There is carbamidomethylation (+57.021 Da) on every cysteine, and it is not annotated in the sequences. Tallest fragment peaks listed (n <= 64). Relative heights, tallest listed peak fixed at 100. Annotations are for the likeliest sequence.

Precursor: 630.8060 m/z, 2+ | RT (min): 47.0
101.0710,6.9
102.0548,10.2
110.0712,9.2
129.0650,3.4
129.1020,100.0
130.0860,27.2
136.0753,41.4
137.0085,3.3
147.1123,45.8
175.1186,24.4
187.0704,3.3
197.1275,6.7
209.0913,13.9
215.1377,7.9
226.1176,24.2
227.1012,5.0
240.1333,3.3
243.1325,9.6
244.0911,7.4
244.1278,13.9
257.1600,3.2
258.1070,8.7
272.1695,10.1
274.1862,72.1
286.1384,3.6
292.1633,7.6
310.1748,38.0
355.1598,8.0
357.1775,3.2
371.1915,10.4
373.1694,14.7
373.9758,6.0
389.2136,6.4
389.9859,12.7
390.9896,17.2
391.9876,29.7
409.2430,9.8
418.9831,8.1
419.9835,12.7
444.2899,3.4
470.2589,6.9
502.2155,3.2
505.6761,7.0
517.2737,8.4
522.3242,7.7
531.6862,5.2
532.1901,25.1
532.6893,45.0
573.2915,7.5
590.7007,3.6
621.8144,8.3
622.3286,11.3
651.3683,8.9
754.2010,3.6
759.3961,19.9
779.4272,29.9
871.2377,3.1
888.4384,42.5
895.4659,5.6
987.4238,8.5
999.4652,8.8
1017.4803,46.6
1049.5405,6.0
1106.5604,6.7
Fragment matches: 101.07 (imm Q); 102.05 (imm E); 175.12 (y1); 226.12 (b2-H2O); 227.10 (b2-NH3); 244.13 (b2); 257.16 (y2-NH3); 274.19 (y2); 355.16 (b3-H2O); 357.18 (int. LQD); 371.19 (int. ELQ); 373.17 (b3); 389.21 (y3); 502.22 (b4); 517.27 (y4); 573.29 (y9++); 759.40 (y6); 888.44 (y7); 987.42 (b8); 999.47 (y8-H2O); 1017.48 (y8)
Match: DKEEELQDVR (prob. 99%)
Chemical formula: C51H85N15O22
Calculated mass: 1259.5994 Da
Precursor mass error: -1.5 ppm
Share of listed intensity explained: 35%
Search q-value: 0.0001
Order not fixed by the main ion series: E5-L6

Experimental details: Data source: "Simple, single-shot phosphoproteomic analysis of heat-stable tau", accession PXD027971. The study covers Macaca mulatta and Rattus norvegicus. Conditions of this sample: material: dorsolateral prefrontal cortex; time: 15.5 years of age; age group: young; extract: heat-stable fraction, total lysate (unenriched). Cleaved with trypsin. Instrument for these spectra: Q Exactive.